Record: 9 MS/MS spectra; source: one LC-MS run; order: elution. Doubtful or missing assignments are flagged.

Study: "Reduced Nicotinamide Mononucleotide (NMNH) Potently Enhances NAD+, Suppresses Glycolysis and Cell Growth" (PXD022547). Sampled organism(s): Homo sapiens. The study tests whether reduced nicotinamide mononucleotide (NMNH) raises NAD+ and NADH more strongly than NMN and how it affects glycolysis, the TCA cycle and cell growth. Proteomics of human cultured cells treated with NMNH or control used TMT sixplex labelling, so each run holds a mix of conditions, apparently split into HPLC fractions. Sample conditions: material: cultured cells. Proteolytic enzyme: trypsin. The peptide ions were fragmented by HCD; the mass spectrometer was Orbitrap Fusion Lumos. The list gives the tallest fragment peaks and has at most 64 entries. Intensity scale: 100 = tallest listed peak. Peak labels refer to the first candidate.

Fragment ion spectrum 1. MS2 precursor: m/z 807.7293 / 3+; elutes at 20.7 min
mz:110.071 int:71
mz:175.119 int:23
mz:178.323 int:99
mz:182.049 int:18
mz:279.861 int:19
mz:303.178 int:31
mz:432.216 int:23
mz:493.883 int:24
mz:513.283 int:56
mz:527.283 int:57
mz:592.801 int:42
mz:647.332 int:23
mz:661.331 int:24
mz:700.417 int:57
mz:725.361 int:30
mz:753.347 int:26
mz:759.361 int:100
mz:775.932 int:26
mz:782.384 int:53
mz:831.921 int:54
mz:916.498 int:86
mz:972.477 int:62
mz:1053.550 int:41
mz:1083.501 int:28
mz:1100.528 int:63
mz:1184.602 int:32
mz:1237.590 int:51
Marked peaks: 175.12 -> y1 +R, 303.18 -> y2 +Q, 432.22 -> y3 +E, 759.36 -> y6 +PTE, 972.48 -> y8 +NV, 1100.53 -> y9 +Q, 1237.59 -> y10 +H, 753.35 -> y12^2 +HM, 700.42 -> b4, 916.50 -> b6 +SE, 1053.55 -> b7 +H, 527.28 -> b7^2, 1184.60 -> b8 +M, 592.80 -> b8^2, 661.33 -> b9^2 +H, 725.36 -> b10^2 +Q, 782.38 -> b11^2 +N, 831.92 -> b12^2 +V, 1083.50 -> y9-NH3, 110.07 -> immonium H
Proposed sequence: [TMT6plex]-KQVDSEHMHQNVPTEEQR
Posterior probability: 98%
Theoretical neutral mass: 2420.1706 Da; Source protein: Transcriptional regulator ATRX (ATRX, P46100); Order taken from the database: K1-D4, S5-E6, P13-E15

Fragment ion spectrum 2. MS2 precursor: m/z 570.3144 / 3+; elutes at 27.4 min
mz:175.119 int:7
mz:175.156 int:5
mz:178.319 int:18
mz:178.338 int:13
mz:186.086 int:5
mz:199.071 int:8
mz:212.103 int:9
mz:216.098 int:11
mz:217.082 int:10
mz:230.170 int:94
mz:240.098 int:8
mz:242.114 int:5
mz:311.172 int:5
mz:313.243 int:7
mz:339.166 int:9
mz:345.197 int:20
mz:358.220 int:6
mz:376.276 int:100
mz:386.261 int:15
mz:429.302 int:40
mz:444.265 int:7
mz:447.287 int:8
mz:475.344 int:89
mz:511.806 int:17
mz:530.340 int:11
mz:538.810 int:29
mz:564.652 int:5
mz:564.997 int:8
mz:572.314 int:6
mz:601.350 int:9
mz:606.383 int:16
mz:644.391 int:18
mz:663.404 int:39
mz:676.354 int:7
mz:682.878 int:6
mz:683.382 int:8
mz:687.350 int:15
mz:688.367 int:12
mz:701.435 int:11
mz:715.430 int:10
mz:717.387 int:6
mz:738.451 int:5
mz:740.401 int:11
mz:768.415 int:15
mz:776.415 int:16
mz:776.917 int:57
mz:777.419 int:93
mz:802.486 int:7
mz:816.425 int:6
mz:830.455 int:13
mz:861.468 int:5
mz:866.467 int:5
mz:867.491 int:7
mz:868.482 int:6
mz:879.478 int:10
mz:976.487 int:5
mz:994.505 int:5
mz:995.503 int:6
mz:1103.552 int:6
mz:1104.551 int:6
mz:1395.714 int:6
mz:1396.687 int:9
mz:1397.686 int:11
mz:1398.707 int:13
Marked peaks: 376.28 -> y1 +K[TMT6plex], 475.34 -> y2 +V, 606.38 -> y3 +M, 663.40 -> y4 +G, 879.48 -> y6 +TD, 994.51 -> y7 +D, 429.30 -> b2 +AK[TMT6plex], 644.39 -> b4 +TN, 715.43 -> b5 +A, 358.22 -> b5^2, 830.46 -> b6 +D, 1103.55 -> b9 +TDG, 861.47 -> y6-H2O, 976.49 -> y7-H2O, 230.17 -> intact tag, 995.50 -> y7 13C, 1104.55 -> b9 13C
Proposed sequence: AK[TMT6plex]TNADTDGMVK[TMT6plex]
Posterior probability: 99%
Theoretical neutral mass: 1707.9231 Da; Source protein: Dihydrolipoyl dehydrogenase, mitochondrial (DLD, P09622); Order taken from the database: A1-K2, T3-N4, T7-D8

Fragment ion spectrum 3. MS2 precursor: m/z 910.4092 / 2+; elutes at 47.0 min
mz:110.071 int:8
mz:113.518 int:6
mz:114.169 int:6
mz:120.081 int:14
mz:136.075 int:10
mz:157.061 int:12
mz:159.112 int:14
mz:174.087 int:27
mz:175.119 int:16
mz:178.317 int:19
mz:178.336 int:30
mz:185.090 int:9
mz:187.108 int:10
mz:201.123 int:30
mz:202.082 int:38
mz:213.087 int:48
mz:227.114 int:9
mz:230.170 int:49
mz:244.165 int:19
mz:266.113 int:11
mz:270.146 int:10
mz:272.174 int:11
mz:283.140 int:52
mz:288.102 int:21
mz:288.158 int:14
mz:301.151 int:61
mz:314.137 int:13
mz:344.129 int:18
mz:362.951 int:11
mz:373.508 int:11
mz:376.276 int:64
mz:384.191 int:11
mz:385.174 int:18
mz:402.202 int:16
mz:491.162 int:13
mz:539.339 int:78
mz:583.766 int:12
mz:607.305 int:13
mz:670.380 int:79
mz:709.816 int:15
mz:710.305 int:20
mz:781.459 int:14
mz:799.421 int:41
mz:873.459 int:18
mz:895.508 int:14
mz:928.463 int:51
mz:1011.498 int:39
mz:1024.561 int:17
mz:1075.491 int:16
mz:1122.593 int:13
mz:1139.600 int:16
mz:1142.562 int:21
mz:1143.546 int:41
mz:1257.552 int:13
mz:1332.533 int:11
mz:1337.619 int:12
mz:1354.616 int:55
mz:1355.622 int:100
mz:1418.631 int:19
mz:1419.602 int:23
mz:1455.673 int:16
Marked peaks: 376.28 -> y1 +K[TMT6plex], 539.34 -> y2 +Y, 670.38 -> y3 +M, 799.42 -> y4 +E, 928.46 -> y5 +E, 1075.49 -> y6 +M[Oxidation], 1418.63 -> y9 +PDM, 709.82 -> y9^2, 202.08 -> b2 +NS, 301.15 -> b3 +V, 402.20 -> b4 +T, 1011.50 -> y6-CH4SO, 1354.62 -> y9-CH4SO, 1455.67 -> y10-CH4SO, 283.14 -> b3-H2O, 384.19 -> b4-H2O, 385.17 -> b4-NH3, 174.09 -> a2, 270.15 -> int. SVT-H2O, 288.16 -> int. SVT, 314.14 -> int. TPD, 344.13 -> int. PDM, 491.16 -> int. PDMM[Oxidation], 136.08 -> immonium Y, 230.17 -> intact tag
Proposed sequence: NSVTPDMM[Oxidation]EEMYK[TMT6plex]
Posterior probability: 95%
Theoretical neutral mass: 1818.8041 Da; Source protein: Large ribosomal subunit protein uL18 (RPL5, P46777); Order taken from the database: N1-S2, P5-M7

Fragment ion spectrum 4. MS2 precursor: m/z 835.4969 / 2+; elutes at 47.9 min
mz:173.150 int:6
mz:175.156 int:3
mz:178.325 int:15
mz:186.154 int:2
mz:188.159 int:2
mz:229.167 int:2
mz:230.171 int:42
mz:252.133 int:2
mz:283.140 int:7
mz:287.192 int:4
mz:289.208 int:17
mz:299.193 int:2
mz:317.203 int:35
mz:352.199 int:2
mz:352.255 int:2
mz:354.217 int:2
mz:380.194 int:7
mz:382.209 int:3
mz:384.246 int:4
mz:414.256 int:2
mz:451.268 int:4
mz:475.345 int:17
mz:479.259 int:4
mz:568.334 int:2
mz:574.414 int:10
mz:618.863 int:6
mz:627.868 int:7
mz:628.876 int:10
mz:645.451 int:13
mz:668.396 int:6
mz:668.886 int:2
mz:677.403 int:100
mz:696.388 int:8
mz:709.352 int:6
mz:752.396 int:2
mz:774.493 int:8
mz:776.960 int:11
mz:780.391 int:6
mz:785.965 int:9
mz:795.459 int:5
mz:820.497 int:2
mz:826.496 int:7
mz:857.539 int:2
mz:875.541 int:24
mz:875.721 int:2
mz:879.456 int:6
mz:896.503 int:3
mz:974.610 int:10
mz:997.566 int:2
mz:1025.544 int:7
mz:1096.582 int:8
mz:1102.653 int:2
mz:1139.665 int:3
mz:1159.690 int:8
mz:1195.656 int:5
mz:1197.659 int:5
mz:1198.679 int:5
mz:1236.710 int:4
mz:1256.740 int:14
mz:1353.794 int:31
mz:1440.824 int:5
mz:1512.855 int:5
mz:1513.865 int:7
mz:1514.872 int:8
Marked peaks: 475.35 -> y2 +K[TMT6plex]V, 574.41 -> y3 +V, 645.45 -> y4 +A, 774.49 -> y5 +E, 875.54 -> y6 +T, 974.61 -> y7 +V, 1159.69 -> y9 +GQ, 1256.74 -> y10 +P, 628.88 -> y10^2, 1353.79 -> y11 +P, 677.40 -> y11^2, 317.20 -> b1 +[TMT6plex]-S, 414.26 -> b2 +P, 568.33 -> b4 +PG, 696.39 -> b5 +Q, 795.46 -> b6 +V, 896.50 -> b7 +T, 1025.54 -> b8 +E, 1096.58 -> b9 +A, 1195.66 -> b10 +V, 776.96 -> b11^2 +K[TMT6plex], 857.54 -> y6-H2O, 668.40 -> y11-H2O^2, 668.89 -> y11-NH3^2, 289.21 -> a1, 826.50 -> parent-H2O^2, 252.13 -> int. PPG, 283.14 -> int. PGQ, 380.19 -> int. PPGQ, 382.21 -> int. PGQV, 479.26 -> int. PPGQV, 230.17 -> intact tag
Proposed sequence: [TMT6plex]-SPPGQVTEAVK[TMT6plex]V
Posterior probability: 99%
Theoretical neutral mass: 1668.9816 Da; Source protein: Aldo-keto reductase family 1 member B1 (AKR1B1, P15121); Order taken from the database: none

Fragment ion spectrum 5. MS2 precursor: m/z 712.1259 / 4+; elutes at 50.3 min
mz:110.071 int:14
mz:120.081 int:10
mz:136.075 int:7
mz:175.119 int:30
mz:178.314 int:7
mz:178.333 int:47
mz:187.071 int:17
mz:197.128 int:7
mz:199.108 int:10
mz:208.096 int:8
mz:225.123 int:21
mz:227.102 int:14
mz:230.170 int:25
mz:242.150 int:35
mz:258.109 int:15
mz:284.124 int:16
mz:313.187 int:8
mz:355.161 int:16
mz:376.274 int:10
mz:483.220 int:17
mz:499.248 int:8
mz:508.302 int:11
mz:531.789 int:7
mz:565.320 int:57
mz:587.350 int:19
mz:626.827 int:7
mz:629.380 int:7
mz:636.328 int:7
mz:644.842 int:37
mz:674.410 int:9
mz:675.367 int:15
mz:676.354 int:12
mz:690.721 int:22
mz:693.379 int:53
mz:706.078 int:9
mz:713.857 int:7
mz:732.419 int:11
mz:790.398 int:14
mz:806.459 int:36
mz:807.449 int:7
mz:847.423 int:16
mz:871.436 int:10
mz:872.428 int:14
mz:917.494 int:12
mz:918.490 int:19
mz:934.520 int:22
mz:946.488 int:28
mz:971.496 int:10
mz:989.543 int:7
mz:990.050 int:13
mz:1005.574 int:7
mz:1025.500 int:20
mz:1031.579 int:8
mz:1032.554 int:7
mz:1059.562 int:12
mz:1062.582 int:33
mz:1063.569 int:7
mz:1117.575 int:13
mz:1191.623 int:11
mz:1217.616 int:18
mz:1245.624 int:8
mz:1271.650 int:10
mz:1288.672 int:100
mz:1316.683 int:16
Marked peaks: 175.12 -> y1 +R, 508.30 -> y4 +PVH, 565.32 -> y5 +G, 693.38 -> y6 +Q, 806.46 -> y7 +L, 934.52 -> y8 +Q, 1062.58 -> y10 +GA, 531.79 -> y10^2, 1191.62 -> y11 +E, 1288.67 -> y12 +P, 644.84 -> y12^2, 1117.58 -> y19^2, 242.15 -> b2 +IQ, 313.19 -> b3 +A, 499.25 -> b5 +GE, 676.35 -> y6-NH3, 917.49 -> y8-NH3, 1271.65 -> y12-NH3, 636.33 -> y12-NH3^2, 225.12 -> b2-NH3, 187.07 -> int. GE, 197.13 -> int. VP, 199.11 -> int. PE-CO, 227.10 -> int. PE, 258.11 -> int. AGE, 284.12 -> int. PEG, 355.16 -> int. PEGA, 483.22 -> int. PEGAQ, 629.38 -> int. K[TMT6plex]DGV, 675.37 -> int. GEMK[TMT6plex], 110.07 -> immonium H, 230.17 -> intact tag
Proposed sequence: IQAGEIGEMK[TMT6plex]DGVPEGAQLQGPVHR
Posterior probability: 99%
Theoretical neutral mass: 2844.4755 Da; Source protein: Y-box-binding protein 3 (YBX3, P16989); Order taken from the database: I1-Q2, G4-E5, G7-V13, G16-A17, P22-H24

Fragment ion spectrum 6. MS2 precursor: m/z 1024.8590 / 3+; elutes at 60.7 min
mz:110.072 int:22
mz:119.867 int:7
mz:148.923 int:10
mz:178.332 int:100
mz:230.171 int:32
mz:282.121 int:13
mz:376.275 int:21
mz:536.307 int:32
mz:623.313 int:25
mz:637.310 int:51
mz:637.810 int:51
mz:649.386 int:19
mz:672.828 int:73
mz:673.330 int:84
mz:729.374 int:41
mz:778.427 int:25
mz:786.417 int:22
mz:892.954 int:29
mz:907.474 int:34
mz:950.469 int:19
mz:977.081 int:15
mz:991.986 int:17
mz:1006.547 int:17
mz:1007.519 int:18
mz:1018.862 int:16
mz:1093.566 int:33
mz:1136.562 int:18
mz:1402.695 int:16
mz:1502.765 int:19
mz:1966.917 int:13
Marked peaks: 376.28 -> y1 +K[TMT6plex], 536.31 -> y2 +C[Carbamidomethyl], 649.39 -> y3 +L, 778.43 -> y4 +E, 907.47 -> y5 +E, 1006.55 -> y6 +V, 1093.57 -> y7 +S, 1402.70 -> y10 +DGH, 950.47 -> b6, 1136.56 -> b7 +W, 637.31 -> b8^2 +H, 672.83 -> b9^2 +A, 729.37 -> b10^2 +I, 892.95 -> b13^2 +IVD, 1018.86 -> parent-NH3^3, 282.12 -> int. GHS, 110.07 -> immonium H, 230.17 -> intact tag, 637.81 -> b8^2 13C, 673.33 -> b9^2 13C
Proposed sequence: [TMT6plex]-RC[Carbamidomethyl]EAFGWHAIIVDGHSVEELC[Carbamidomethyl]K[TMT6plex] picked at isotope +1
Posterior probability: 99%
Theoretical neutral mass: 3070.5523 Da; Source protein: Transketolase (TKT, P29401); Order taken from the database: R1-G6, I11-V12, G14-H15

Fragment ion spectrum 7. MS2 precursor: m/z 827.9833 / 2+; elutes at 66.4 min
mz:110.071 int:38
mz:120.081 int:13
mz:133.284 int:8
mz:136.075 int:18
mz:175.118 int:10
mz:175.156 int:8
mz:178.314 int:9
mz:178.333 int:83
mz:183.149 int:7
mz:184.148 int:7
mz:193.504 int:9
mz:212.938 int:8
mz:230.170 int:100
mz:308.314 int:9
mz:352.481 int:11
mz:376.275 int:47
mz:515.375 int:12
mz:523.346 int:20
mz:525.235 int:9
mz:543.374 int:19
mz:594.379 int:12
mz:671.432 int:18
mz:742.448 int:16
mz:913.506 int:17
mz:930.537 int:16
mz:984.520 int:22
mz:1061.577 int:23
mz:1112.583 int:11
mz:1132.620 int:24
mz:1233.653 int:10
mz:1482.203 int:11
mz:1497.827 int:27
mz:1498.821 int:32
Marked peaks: 376.28 -> y1 +K[TMT6plex], 523.35 -> y2 +F, 594.38 -> y3 +A, 913.51 -> y6 +STM, 984.52 -> y7 +A, 1112.58 -> y8 +Q, 543.37 -> b2 +[TMT6plex]-K[Lactyl]I, 671.43 -> b3 +Q, 930.54 -> b6 +AST, 1061.58 -> b7 +M, 1132.62 -> b8 +A, 515.38 -> a2, 120.08 -> immonium F, 230.17 -> intact tag
Proposed sequence: [TMT6plex]-K[Lactyl]IQASTMAFK[TMT6plex]
Posterior probability: 75%

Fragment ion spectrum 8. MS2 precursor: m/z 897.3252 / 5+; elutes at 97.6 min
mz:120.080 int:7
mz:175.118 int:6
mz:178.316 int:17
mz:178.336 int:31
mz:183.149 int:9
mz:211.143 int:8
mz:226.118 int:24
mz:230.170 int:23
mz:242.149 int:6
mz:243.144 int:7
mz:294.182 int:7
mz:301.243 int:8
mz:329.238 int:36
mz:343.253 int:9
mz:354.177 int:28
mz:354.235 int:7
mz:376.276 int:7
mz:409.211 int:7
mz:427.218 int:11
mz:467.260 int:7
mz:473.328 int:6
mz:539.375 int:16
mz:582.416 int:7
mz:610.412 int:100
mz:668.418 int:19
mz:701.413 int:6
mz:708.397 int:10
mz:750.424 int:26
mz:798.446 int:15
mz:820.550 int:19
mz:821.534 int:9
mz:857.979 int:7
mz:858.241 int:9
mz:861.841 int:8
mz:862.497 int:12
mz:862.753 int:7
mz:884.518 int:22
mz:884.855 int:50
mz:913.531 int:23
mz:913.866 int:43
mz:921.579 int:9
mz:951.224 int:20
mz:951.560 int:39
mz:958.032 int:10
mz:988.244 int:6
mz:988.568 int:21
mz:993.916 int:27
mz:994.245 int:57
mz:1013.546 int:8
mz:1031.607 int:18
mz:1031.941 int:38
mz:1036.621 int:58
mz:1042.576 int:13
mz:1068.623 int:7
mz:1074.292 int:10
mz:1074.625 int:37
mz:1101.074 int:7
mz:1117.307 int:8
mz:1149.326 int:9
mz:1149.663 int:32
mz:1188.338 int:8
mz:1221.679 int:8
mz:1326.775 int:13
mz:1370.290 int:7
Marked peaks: 175.12 -> y1 +R, 798.45 -> y8, 1013.55 -> y10 +NT, 750.42 -> y12^2 +K[TMT6plex]E, 1042.58 -> y18^2, 884.52 -> y21^3 +PLK[TMT6plex], 913.53 -> y22^3 +S, 951.22 -> y23^3 +L, 993.92 -> y24^3 +Q, 1031.61 -> y25^3 +L, 1074.29 -> y26^3 +Q, 1149.33 -> y28^3 +PQ, 329.24 -> b1 +[TMT6plex]-V, 539.38 -> b3 +PL, 610.41 -> b4 +A, 820.55 -> b6 +PI, 1036.62 -> b8 +TD, 301.24 -> a1, 582.42 -> a4, 354.18 -> int. PQQ, 427.22 -> int. PITD, 467.26 -> int. PQQL, 230.17 -> intact tag, 884.86 -> y21^3 13C, 913.87 -> y22^3 13C, 951.56 -> y23^3 13C, 994.25 -> y24^3 13C, 1031.94 -> y25^3 13C, 1074.63 -> y26^3 13C, 1149.66 -> y28^3 13C
Proposed sequence: [TMT6plex]-VPLAPITDPQQLQLSPLK[TMT6plex]GLSLVDK[TMT6plex]ENTPPALSGTR picked at isotope +1
Posterior probability: 90%
Theoretical neutral mass: 4480.5877 Da; Source protein: Ribonucleoside-diphosphate reductase subunit M2 (RRM2, P31350); Order taken from the database: P2-L3, P5-I6, T7-D8, P9-Q10, P16-K18, G19-D24, K25-E26, N27-T28, P29-T35

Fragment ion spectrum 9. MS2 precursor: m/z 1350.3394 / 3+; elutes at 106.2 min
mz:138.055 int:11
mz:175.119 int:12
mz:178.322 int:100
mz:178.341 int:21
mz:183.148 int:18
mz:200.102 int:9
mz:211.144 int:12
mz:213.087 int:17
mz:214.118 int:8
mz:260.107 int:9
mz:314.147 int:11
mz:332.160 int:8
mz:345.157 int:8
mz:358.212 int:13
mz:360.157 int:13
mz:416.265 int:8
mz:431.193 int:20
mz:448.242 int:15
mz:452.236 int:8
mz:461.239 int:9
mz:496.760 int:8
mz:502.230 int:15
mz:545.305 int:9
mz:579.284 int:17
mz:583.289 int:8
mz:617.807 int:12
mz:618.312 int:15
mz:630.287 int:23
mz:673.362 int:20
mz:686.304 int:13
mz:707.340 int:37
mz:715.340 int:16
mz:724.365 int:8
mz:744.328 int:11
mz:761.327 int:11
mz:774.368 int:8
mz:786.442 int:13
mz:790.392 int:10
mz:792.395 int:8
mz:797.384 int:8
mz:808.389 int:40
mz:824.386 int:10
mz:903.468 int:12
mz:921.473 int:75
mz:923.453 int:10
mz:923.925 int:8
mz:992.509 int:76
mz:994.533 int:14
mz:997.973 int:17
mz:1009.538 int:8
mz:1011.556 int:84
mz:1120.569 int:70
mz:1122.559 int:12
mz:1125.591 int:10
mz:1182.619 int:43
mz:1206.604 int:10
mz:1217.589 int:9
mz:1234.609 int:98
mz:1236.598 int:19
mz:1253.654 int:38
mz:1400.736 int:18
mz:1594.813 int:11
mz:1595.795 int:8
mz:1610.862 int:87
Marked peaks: 175.12 -> y1 +R, 416.27 -> y3 +QL, 545.31 -> y4 +E, 673.36 -> y5 +Q, 786.44 -> y6 +L, 1011.56 -> y8 +PQ, 1125.59 -> y9 +N, 1182.62 -> y10 +G, 1253.65 -> y11 +A, 1400.74 -> y12 +F, 1610.86 -> y14 +PL, 448.24 -> b2 +[TMT6plex]-SM, 579.28 -> b3 +M, 707.34 -> b4 +Q, 808.39 -> b5 +T, 921.47 -> b6 +L, 992.51 -> b7 +A, 1120.57 -> b8 +Q, 1234.61 -> b9 +N, 994.53 -> y8-NH3, 903.47 -> b6-H2O, 1217.59 -> b9-NH3, 183.15 -> int. PL-CO, 200.10 -> int. AQ, 211.14 -> int. PL, 213.09 -> int. PD, 214.12 -> int. VN, 260.11 -> int. MQ, 314.15 -> int. AQN, 345.16 -> int. MVN, 358.21 -> int. PLF, 360.16 -> int. PDF, 431.19 -> int. PDFA, 502.23 -> int. PDFAA, 630.29 -> int. PDFAAQ, 724.37 -> int. PQLQEQ
Proposed sequence: [TMT6plex]-SMMQTLAQNPDFAAQMMVNVPLFAGNPQLQEQLR picked at isotope +1
Posterior probability: 75%
Lower-ranked matches: [TMT6plex]-SMMQTLAQNPDFAAQMMVN[Deamidated]VPLFAGNPQLQEQLR (20%)
Source protein: Ubiquilin-4 (UBQLN4, Q9NRR5)